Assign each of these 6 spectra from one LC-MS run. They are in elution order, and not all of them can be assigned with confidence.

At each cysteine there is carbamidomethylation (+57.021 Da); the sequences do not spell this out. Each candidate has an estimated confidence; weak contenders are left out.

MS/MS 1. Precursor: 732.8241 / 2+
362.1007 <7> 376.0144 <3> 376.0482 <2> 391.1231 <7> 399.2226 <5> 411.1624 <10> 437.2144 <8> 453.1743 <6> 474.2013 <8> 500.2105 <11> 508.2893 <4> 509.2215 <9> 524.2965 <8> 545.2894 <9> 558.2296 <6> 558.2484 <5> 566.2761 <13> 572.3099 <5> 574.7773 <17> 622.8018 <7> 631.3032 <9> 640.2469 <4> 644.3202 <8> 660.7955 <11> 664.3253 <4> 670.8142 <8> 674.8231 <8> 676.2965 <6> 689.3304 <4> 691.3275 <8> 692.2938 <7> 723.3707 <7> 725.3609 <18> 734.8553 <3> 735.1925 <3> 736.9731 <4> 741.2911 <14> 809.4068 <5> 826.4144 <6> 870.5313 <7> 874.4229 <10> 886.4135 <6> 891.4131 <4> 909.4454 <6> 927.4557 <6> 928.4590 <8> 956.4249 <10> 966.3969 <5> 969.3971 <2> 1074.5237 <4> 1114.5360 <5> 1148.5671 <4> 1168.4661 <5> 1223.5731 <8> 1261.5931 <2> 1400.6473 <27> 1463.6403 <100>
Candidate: GM(ox)EGFTTPETHNK, probability 0.90
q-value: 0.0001
Ions assigned:
362.1007 <7>[?] 376.0144 <3>[?] 376.0482 <2>[?] 391.1231 <7>[?] 399.2226 <5>[?] 411.1624 <10>[?] 437.2144 <8>[?] 453.1743 <6>[?] 474.2013 <8>[b(5)-CH4SO] 500.2105 <11>[?] 508.2893 <4>[?] 509.2215 <9>[?] 524.2965 <8>[?] 545.2894 <9>[?] 558.2296 <6>[?] 558.2484 <5>[?] 566.2761 <13>[y(10)++] 572.3099 <5>[?] 574.7773 <17>[?] 622.8018 <7>[?] 631.3032 <9>[?] 640.2469 <4>[?] 644.3202 <8>[?] 660.7955 <11>[?] 664.3253 <4>[?] 670.8142 <8>[?] 674.8231 <8>[?] 676.2965 <6>[b(7)-CH4SO] 689.3304 <4>[?] 691.3275 <8>[?] 692.2938 <7>[?] 723.3707 <7>[?] 725.3609 <18>[y(6)] 734.8553 <3>[?] 735.1925 <3>[?] 736.9731 <4>[?] 741.2911 <14>[?] 809.4068 <5>[?] 826.4144 <6>[y(7)] 870.5313 <7>[?] 874.4229 <10>[?] 886.4135 <6>[?] 891.4131 <4>[?] 909.4454 <6>[y(8)-H2O] 927.4557 <6>[y(8)] 928.4590 <8>[?] 956.4249 <10>[?] 966.3969 <5>[b(9)] 969.3971 <2>[?] 1074.5237 <4>[y(9)] 1114.5360 <5>[?] 1148.5671 <4>[?] 1168.4661 <5>[?] 1223.5731 <8>[?] 1261.5931 <2>[?] 1400.6473 <27>[?] 1463.6403 <100>[?]

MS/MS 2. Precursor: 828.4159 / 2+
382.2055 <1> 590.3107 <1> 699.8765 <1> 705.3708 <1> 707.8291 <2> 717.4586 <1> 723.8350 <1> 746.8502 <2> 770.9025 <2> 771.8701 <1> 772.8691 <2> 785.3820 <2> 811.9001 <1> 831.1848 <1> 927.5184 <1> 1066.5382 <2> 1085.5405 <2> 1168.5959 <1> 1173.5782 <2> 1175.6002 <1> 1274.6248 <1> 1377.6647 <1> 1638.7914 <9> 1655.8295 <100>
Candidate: LPGNTPEKDNTLDNK, probability 0.90
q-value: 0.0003
Organism: Flavobacterium johnsoniae
Ions assigned:
382.2055 <1>[b(4)] 590.3107 <1>[y(5)] 699.8765 <1>[?] 705.3708 <1>[?] 707.8291 <2>[?] 717.4586 <1>[?] 723.8350 <1>[?] 746.8502 <2>[b(14)-NH3++] 770.9025 <2>[?] 771.8701 <1>[y(14)++] 772.8691 <2>[?] 785.3820 <2>[?] 811.9001 <1>[?] 831.1848 <1>[?] 927.5184 <1>[?] 1066.5382 <2>[?] 1085.5405 <2>[?] 1168.5959 <1>[?] 1173.5782 <2>[y(10)] 1175.6002 <1>[?] 1274.6248 <1>[y(11)] 1377.6647 <1>[b(13)-H2O] 1638.7914 <9>[?] 1655.8295 <100>[?]

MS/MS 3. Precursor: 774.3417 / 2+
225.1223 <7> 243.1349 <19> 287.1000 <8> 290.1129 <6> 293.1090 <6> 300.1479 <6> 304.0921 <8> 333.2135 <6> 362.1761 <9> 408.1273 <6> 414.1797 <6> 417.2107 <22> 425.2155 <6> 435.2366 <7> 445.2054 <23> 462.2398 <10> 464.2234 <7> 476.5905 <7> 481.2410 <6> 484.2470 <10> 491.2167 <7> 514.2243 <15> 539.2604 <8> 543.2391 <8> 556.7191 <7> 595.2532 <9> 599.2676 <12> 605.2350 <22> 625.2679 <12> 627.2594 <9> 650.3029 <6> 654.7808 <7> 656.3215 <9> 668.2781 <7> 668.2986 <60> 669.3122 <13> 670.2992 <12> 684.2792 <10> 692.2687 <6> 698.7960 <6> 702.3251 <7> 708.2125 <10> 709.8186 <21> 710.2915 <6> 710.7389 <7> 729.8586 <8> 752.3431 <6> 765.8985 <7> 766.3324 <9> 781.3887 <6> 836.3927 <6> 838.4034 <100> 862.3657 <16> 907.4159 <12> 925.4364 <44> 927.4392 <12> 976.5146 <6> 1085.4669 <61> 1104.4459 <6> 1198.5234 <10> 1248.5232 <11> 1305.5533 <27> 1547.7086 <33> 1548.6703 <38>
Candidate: ELGYCSGIENYSR, probability 0.99
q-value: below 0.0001
Organism: Flavobacterium johnsoniae
Ions assigned:
225.1223 <7>[b(2)-H2O] 243.1349 <19>[b(2)] 287.1000 <8>[?] 290.1129 <6>[?] 293.1090 <6>[?] 300.1479 <6>[?] 304.0921 <8>[?] 333.2135 <6>[?] 362.1761 <9>[?] 408.1273 <6>[?] 414.1797 <6>[?] 417.2107 <22>[?] 425.2155 <6>[y(3)] 435.2366 <7>[?] 445.2054 <23>[b(4)-H2O] 462.2398 <10>[?] 464.2234 <7>[?] 476.5905 <7>[?] 481.2410 <6>[?] 484.2470 <10>[?] 491.2167 <7>[?] 514.2243 <15>[?] 539.2604 <8>[y(4)] 543.2391 <8>[y(9)++] 556.7191 <7>[?] 595.2532 <9>[?] 599.2676 <12>[?] 605.2350 <22>[b(5)-H2O] 625.2679 <12>[?] 627.2594 <9>[?] 650.3029 <6>[?] 654.7808 <7>[?] 656.3215 <9>[?] 668.2781 <7>[?] 668.2986 <60>[y(5)] 669.3122 <13>[?] 670.2992 <12>[?] 684.2792 <10>[?] 692.2687 <6>[b(6)-H2O] 698.7960 <6>[?] 702.3251 <7>[?] 708.2125 <10>[?] 709.8186 <21>[y(12)++] 710.2915 <6>[b(6)] 710.7389 <7>[?] 729.8586 <8>[?] 752.3431 <6>[?] 765.8985 <7>[?] 766.3324 <9>[?] 781.3887 <6>[y(6)] 836.3927 <6>[?] 838.4034 <100>[y(7)] 862.3657 <16>[b(8)-H2O] 907.4159 <12>[y(8)-H2O] 925.4364 <44>[y(8)] 927.4392 <12>[?] 976.5146 <6>[?] 1085.4669 <61>[y(9)] 1104.4459 <6>[?] 1198.5234 <10>[?] 1248.5232 <11>[y(10)] 1305.5533 <27>[y(11)] 1547.7086 <33>[?] 1548.6703 <38>[?]

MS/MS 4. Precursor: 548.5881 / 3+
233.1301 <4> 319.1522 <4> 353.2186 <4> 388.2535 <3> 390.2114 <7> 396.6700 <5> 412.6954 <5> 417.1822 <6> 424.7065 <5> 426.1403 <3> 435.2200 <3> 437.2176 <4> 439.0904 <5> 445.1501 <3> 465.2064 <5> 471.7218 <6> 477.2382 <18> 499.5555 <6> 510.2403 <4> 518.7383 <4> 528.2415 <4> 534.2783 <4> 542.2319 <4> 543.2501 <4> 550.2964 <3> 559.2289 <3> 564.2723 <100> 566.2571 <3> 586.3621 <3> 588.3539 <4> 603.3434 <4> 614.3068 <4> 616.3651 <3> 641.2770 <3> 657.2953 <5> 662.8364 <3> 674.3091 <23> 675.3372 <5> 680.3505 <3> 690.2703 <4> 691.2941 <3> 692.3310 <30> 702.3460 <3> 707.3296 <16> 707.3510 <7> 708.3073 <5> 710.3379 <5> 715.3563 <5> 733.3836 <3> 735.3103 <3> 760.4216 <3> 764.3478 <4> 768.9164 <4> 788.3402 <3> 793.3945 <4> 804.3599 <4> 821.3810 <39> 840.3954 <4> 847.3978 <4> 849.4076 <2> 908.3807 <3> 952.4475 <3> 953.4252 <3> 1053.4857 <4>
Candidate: IPYGFENMQSSSQR, probability 0.90
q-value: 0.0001
Ions assigned:
233.1301 <4>[?] 319.1522 <4>[?] 353.2186 <4>[?] 388.2535 <3>[?] 390.2114 <7>[y(3)] 396.6700 <5>[?] 412.6954 <5>[?] 417.1822 <6>[?] 424.7065 <5>[?] 426.1403 <3>[?] 435.2200 <3>[?] 437.2176 <4>[?] 439.0904 <5>[?] 445.1501 <3>[?] 465.2064 <5>[?] 471.7218 <6>[?] 477.2382 <18>[y(4)] 499.5555 <6>[?] 510.2403 <4>[?] 518.7383 <4>[?] 528.2415 <4>[?] 534.2783 <4>[?] 542.2319 <4>[?] 543.2501 <4>[?] 550.2964 <3>[?] 559.2289 <3>[?] 564.2723 <100>[y(5)] 566.2571 <3>[?] 586.3621 <3>[?] 588.3539 <4>[?] 603.3434 <4>[?] 614.3068 <4>[?] 616.3651 <3>[?] 641.2770 <3>[?] 657.2953 <5>[?] 662.8364 <3>[?] 674.3091 <23>[y(6)-H2O] 675.3372 <5>[?] 680.3505 <3>[?] 690.2703 <4>[?] 691.2941 <3>[?] 692.3310 <30>[y(6)] 702.3460 <3>[?] 707.3296 <16>[b(6)] 707.3510 <7>[?] 708.3073 <5>[y(12)-H2O++] 710.3379 <5>[?] 715.3563 <5>[?] 733.3836 <3>[?] 735.3103 <3>[?] 760.4216 <3>[?] 764.3478 <4>[?] 768.9164 <4>[?] 788.3402 <3>[?] 793.3945 <4>[?] 804.3599 <4>[b(7)-NH3] 821.3810 <39>[b(7)] 840.3954 <4>[?] 847.3978 <4>[?] 849.4076 <2>[?] 908.3807 <3>[?] 952.4475 <3>[?] 953.4252 <3>[?] 1053.4857 <4>[?]

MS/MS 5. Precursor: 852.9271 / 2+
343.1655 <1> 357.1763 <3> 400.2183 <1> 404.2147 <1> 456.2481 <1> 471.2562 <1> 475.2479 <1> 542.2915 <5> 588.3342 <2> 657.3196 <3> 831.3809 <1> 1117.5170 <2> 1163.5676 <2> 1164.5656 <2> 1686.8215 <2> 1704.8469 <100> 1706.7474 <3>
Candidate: AKAEAADMESILAADAK, probability 0.90
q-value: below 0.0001
Organism: Flavobacterium johnsoniae
Ions assigned:
343.1655 <1>[?] 357.1763 <3>[?] 400.2183 <1>[b(4)] 404.2147 <1>[y(4)] 456.2481 <1>[?] 471.2562 <1>[b(5)] 475.2479 <1>[y(5)] 542.2915 <5>[b(6)] 588.3342 <2>[y(6)] 657.3196 <3>[b(7)] 831.3809 <1>[?] 1117.5170 <2>[b(11)] 1163.5676 <2>[y(11)] 1164.5656 <2>[y(11) 13C] 1686.8215 <2>[?] 1704.8469 <100>[precursor] 1706.7474 <3>[?]

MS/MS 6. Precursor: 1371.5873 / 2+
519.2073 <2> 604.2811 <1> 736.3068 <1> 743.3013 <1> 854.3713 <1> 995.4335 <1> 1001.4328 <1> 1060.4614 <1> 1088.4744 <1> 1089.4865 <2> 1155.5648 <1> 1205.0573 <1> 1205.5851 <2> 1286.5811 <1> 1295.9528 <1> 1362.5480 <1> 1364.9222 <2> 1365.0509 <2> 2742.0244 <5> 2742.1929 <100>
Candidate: GNYGGIEYFSPQTFDAFNTCYYK, probability 0.60 or another sequence or form, probability 0.40
Ions assigned:
519.2073 <2>[?] 604.2811 <1>[?] 736.3068 <1>[?] 743.3013 <1>[?] 854.3713 <1>[b(8)] 995.4335 <1>[y(7)] 1001.4328 <1>[b(9)] 1060.4614 <1>[?] 1088.4744 <1>[b(10)] 1089.4865 <2>[?] 1155.5648 <1>[?] 1205.0573 <1>[?] 1205.5851 <2>[?] 1286.5811 <1>[?] 1295.9528 <1>[?] 1362.5480 <1>[?] 1364.9222 <2>[?] 1365.0509 <2>[?] 2742.0244 <5>[?] 2742.1929 <100>[precursor]

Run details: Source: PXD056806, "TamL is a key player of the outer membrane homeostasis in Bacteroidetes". Source species: Flavobacterium johnsoniae. Sample details: medium: CYE medium. Digest: trypsin. Tandem mass spectra were obtained on timsTOF Pro.